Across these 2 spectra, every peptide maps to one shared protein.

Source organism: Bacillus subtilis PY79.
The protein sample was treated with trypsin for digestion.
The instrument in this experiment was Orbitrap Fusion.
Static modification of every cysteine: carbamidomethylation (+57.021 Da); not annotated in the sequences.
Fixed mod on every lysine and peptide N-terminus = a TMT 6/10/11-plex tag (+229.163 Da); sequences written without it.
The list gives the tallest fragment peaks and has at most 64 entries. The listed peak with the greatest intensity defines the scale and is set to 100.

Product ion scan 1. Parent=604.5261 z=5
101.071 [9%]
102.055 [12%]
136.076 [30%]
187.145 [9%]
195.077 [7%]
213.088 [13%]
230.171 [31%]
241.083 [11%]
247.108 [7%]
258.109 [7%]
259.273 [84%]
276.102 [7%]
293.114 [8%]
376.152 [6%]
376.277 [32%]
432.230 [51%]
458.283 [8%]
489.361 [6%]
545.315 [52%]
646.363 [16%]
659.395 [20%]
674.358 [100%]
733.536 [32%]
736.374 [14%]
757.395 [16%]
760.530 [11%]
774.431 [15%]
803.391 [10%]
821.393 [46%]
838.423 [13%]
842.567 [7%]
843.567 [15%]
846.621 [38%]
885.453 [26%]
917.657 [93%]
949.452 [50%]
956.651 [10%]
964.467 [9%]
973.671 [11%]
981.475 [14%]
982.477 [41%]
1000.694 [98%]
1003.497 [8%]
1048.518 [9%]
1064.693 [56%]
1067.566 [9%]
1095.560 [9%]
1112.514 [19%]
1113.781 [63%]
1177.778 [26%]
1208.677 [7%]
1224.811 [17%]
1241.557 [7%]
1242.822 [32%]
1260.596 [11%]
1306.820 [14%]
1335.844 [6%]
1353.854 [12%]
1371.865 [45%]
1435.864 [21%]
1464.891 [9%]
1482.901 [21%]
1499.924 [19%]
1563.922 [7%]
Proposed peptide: SDLEM[Oxidation]QYETLQEELM[Oxidation]ALKK - high
Annotated peaks: 376.28 y1; 733.54 y2; 846.62 y3; 917.66 y4; 1064.69 y5; 1177.78 y6; 1306.82 y7; 1435.86 y8; 1563.92 y9; 432.23 b2; 545.32 b3; 674.36 b4; 821.39 b5; 949.45 b6; 1112.51 b7; 1241.56 b8; 1000.69 y5-CH4SO; 1113.78 y6-CH4SO; 1242.82 y7-CH4SO; 1371.87 y8-CH4SO; 1499.92 y9-CH4SO; 757.40 b5-CH4SO; 803.39 b5-H2O; 885.45 b6-CH4SO; 1048.52 b7-CH4SO; 646.36 a4; 258.11 int. QE; 276.10 int. M[Oxidation]Q; 293.11 int. YE; 101.07 Imm-Q; 102.06 Imm-E; 136.08 Imm-Y; 230.17 intact tag

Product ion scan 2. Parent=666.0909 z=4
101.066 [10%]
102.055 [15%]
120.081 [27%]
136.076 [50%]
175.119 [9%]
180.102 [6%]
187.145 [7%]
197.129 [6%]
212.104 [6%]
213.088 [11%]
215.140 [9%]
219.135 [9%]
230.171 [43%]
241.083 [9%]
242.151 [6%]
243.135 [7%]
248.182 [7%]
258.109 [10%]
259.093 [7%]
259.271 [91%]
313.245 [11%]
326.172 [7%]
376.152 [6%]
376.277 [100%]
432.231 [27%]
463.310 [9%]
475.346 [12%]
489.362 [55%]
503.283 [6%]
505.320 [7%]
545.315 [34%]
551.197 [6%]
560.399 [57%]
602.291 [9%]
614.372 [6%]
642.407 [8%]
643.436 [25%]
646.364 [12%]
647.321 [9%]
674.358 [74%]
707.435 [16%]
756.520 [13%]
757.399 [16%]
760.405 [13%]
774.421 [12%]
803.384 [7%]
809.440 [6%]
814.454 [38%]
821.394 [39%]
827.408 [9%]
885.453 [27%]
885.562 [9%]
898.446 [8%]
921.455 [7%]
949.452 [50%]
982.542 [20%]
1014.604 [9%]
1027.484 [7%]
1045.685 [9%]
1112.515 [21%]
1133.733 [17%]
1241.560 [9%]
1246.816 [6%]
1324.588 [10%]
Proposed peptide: SDLEM[Oxidation]QYETLQEELM[Oxidation]ALK - high
Annotated peaks: 376.28 y1; 489.36 y2; 560.40 y3; 707.44 y4; 432.23 b2; 545.32 b3; 674.36 b4; 821.39 b5; 949.45 b6; 1112.52 b7; 1241.56 b8; 643.44 y4-CH4SO; 756.52 y5-CH4SO; 885.56 y6-CH4SO; 1014.60 y7-CH4SO; 757.40 b5-CH4SO; 803.38 b5-H2O; 885.45 b6-CH4SO; 1324.59 b9-H2O; 646.36 a4; 921.46 a6; 187.15 int. TL-CO; 197.13 int. TL-H2O; 215.14 int. TL; 241.08 int. EE-H2O; 242.15 int. LQ; 243.14 int. LE; 258.11 int. QE; 259.09 int. EE; 102.06 Imm-E; 136.08 Imm-Y; 230.17 intact tag

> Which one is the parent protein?
Keratin, type I cytoskeletal 9 (KRT9, P35527, Homo sapiens).

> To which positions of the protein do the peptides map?
SDLEMQYETLQEELMALK (272-289), SDLEMQYETLQEELMALKK (272-290).

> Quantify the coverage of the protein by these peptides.
Together they cover 19 out of 623 residues (3%).